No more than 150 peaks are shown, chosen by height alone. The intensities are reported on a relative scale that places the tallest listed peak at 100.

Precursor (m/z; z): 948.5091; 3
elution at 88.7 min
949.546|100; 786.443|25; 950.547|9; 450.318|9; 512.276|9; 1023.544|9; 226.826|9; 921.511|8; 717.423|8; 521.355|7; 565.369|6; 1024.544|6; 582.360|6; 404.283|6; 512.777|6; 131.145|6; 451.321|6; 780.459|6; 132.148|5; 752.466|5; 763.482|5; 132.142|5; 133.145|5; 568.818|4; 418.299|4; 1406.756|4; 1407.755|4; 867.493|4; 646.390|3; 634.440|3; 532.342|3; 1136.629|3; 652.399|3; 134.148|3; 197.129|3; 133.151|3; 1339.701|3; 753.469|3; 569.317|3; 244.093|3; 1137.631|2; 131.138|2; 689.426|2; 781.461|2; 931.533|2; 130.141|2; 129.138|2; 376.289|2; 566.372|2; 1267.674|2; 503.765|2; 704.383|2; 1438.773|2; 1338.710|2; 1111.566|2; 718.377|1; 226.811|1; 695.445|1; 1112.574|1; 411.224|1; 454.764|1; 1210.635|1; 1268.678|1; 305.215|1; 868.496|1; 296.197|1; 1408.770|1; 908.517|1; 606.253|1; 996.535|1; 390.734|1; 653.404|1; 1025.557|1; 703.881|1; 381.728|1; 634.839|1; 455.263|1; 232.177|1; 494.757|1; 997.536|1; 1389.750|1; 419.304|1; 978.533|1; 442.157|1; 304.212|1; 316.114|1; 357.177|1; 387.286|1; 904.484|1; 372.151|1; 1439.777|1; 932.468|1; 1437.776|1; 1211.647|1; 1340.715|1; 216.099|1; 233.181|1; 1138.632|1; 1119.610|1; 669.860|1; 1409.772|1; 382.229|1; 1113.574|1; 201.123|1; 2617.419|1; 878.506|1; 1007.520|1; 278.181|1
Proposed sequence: (tmtpro)-IFSQQDLMAVPVVDEN(deam)GIMK(tmtpro)
Probability correct: 99%
PTMs: a TMTpro tag on the N-terminus, deamidation on N16 and a TMTpro tag on K20; Calculated monoisotopic mass: 2842.5106 Da; Precursor mass error: -1.8 ppm; Explained intensity: 33%; Bond coverage: 17 of 19; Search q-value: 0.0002; Neutral mass: 2842.505 Da; Stretches of unproven order: P11-V12, M19-K20
Ions assigned:
1023.544: b6
565.369: b2
1024.544: b6 13C
582.360: y2
131.145: reporter
780.459: b4
132.148: reporter
752.466: y4
132.142: reporter
133.145: reporter
418.299: b1
1406.756: y10
1407.755: y10 13C
867.493: y5
1136.629: b7
652.399: b3
134.148: reporter
133.151: reporter
753.469: y4 13C
1137.631: b7 13C
131.138: reporter
781.461: b4 13C
130.141: reporter
129.138: reporter
566.372: b2 13C
1267.674: b8
704.383: y10++ 13C
1338.710: b9
1111.566: y7
695.445: y3
1112.574: y7 13C
411.224: int(PVVD)
1210.635: y8
1268.678: b8 13C
305.215: cleaved tag
868.496: y5 13C
296.197: int(VPV)
1408.770: y10 13C2
908.517: b5
996.535: y6
653.404: b3 13C
703.881: y10++
997.536: y6 13C
419.304: b1 13C
978.533: y6-H2O
357.177: int(QDL)
372.151: int(QQD)
1437.776: b10
1211.647: y8 13C
1138.632: b7 13C2
1119.610: b7-NH3
1409.772: a10
1113.574: y7 13C2

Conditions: The sample was digested using trypsin. MS/MS acquired on Orbitrap Fusion Lumos.